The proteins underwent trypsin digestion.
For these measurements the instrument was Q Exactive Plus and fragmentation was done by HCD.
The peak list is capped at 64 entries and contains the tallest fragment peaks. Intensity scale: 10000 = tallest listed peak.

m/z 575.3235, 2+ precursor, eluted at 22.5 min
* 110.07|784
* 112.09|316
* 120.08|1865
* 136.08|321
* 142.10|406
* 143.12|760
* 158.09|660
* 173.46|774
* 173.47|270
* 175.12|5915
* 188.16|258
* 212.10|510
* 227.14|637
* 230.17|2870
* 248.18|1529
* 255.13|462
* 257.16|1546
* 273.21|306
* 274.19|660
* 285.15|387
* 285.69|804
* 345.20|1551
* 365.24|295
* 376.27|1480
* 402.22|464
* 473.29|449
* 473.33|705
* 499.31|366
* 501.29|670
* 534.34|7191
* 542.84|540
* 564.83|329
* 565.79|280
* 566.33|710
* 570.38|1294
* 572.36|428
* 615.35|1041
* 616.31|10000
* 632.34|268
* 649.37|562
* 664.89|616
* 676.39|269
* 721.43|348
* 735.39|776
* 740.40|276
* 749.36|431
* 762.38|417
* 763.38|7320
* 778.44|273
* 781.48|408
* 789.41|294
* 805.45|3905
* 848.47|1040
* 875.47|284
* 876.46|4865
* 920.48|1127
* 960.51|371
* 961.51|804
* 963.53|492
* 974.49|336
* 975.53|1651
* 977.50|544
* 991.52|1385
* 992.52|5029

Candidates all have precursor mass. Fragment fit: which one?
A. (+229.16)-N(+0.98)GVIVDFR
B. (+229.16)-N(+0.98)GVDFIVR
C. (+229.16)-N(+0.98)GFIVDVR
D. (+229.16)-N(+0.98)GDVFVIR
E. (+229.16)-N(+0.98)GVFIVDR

Chosen: B ((+229.16)-N(+0.98)GVDFIVR).

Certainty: near certain, 99%
Fragment annotation:
* 175.12 = y1
* 274.19 = y2
* 534.34 = y4
* 649.37 = y5
* 805.45 = y7
* 345.20 = b1
* 402.22 = b2
* 501.29 = b3
* 616.31 = b4
* 763.38 = b5
* 876.46 = b6
* 975.53 = b7
* 158.09 = y1-NH3
* 257.16 = y2-NH3
* 632.34 = y5-NH3
* 473.29 = a3
* 735.39 = a5
* 848.47 = a6
* 566.33 = prec-H2O++
* 112.09 = Imm-R-NH3
* 120.08 = Imm-F
* 230.17 = whole tag